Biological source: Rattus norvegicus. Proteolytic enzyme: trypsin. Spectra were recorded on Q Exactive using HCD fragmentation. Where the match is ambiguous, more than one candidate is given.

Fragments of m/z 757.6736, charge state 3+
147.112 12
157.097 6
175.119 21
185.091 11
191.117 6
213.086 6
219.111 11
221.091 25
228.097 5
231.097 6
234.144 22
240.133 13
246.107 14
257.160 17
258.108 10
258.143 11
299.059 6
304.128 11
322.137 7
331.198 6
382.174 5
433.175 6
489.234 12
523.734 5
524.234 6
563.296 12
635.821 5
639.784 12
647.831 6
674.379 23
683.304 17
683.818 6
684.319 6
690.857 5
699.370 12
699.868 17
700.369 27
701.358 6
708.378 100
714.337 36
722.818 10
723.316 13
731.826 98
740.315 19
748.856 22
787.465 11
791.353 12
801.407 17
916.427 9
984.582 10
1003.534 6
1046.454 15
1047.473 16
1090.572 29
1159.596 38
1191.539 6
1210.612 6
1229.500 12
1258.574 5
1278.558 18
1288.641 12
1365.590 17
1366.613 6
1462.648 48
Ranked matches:
1. YGTETSGIPSSGSMDTHSLESK: 0.99
Modifications: none
Calculated mass: 2270.0009 Da
Mass error: -0.8 ppm
Cleavages seen: 12 of 21
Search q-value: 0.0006
Protein: Supervillin (Svil, A0A8I6GFU3)
Protein's organism: Rattus norvegicus
Observed mass: 2269.999 Da
Order not fixed by the main ion series: Y1-G2, E4-I8, G12-S13, T16-H17, S18-E20
Identified fragments: 731.826 y14²⁺, 1462.648 y14, 221.091 b2, 234.144 y2, 1278.558 y12, 1365.590 y13, 683.304 y13²⁺, 801.407 y7, 1047.473 y9, 246.107 internal-TSG, 240.133 internal-SGI-H2O, 723.316 y14-NH3²⁺, 791.353 b8-H2O, 563.296 y5, 639.784 y12²⁺, 147.112 y1, 258.143 internal-SGI, 304.128 b3-H2O, 185.091 internal-PS, 722.818 y14-H2O²⁺, 916.427 y8, 322.137 b3, 213.086 internal-TE-H2O, 433.175 b4-H2O, 524.234 y9²⁺, 1191.539 y11, 157.097 internal-PS-CO, 231.097 internal-TE, 228.097 internal-TSG-H2O